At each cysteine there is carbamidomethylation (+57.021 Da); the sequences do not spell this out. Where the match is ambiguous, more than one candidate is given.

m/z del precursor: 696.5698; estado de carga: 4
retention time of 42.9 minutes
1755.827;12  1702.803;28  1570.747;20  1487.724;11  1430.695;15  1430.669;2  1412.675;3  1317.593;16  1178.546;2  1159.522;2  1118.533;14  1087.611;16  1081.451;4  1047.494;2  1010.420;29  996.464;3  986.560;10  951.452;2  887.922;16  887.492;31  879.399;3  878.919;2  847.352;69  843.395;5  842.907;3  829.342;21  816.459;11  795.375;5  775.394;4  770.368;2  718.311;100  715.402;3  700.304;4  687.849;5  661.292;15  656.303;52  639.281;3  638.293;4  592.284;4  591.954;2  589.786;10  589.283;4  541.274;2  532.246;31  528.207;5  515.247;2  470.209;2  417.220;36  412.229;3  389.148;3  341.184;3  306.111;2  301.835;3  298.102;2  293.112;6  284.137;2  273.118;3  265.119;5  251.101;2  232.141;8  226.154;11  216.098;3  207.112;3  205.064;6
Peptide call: KPWEDPKDYSALGTNAYEGEDGQGR, probability 99%
Modifications: none | Calculated mass: 2782.2471 Da | Error: +1.1 ppm | Protein: FAS1 domain-containing protein (SMACR_05783, A0A8S8ZEW8) | Residues: 132-156 | Measured neutral mass: 2782.250 Da | Order taken from the database: K1-P2, P6-D8, S10-A11, T14-N15, G22-Q23, G24-R25
Peak annotations: 718.311 y7 | 847.352 y8 | 656.303 b5 | 417.220 y4 | 532.246 y5 | 1010.420 y9 | 1702.803 b15 | 829.342 y8-H2O | 1570.747 b14-H2O | 1317.593 b11 | 1430.695 b12 | 661.292 y6 | 1755.827 b16-H2O | 1487.724 b13 | 226.154 b2 | 232.141 y2 | 293.112 YE internal | 843.395 b15-NH3^2 | 265.119 YE-CO internal | 528.207 PWED internal | 1081.451 y10 | 638.293 b5-H2O | 592.284 b16^3 M+1 | 700.304 y7-H2O | 1412.675 b12-H2O | 842.907 b15-H2O^2 | 639.281 b5-NH3 | 996.464 b8 | 273.118 GTN internal | 216.098 TN internal | 341.184 DPK internal | 412.229 b3 | 591.954 b16^3 | 541.274 b4 | 878.919 b16-NH3^2 | 284.137 PW internal | 1159.522 b9 | 251.101 YS internal
Further peaks fit a co-eluting peptide: M(+15.99)GTTVATNALLER, 2+, precursor 696.86. Ions: 205.064 b2 | 306.111 b3 | 816.459 y7 | 887.492 y8 | 986.560 y9 | 1087.611 y10

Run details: Sample origin: Sordaria macrospora. The proteins were cleaved with trypsin.